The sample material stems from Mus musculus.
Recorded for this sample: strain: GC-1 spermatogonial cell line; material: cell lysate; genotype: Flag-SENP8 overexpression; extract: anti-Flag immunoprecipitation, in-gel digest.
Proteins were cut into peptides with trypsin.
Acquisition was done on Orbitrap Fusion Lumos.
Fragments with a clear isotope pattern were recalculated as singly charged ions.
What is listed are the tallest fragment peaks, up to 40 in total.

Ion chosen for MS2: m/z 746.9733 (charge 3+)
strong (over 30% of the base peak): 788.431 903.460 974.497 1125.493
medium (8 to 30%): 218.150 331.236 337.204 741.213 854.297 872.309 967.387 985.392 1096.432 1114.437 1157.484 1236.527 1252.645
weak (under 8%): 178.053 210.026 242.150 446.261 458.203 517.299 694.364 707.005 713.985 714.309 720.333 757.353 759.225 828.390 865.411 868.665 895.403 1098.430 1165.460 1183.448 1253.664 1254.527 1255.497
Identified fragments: 903.460 y8, 974.497 y9, 788.431 y7, 1125.493 y10, 1114.437 b9, 872.309 b7, 1096.432 b9-18, 985.392 b8, 967.387 b8-18, 854.297 b7-18, 331.236 y3, 218.150 y2, 1236.527 y11-18, 741.213 b6-18, 337.204 y6^2, 1254.527 y11, 759.225 b6, 517.299 y5, 458.203 internal ADDR, 895.403 y16^2, 446.261 y4
Peptide candidates:
#1 EC(cam)C(cam)HGDLLEC(triox)ADDRADLAK [fairly high]
Chemical formula: C86H139N27O37S3
Monoisotopic mass: 2237.8987 Da
Mass error: -0.3 ppm
Matched intensity: 83%
Backbone bonds with an ion: 13 of 18
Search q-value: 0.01
Neutral mass: 2237.898 Da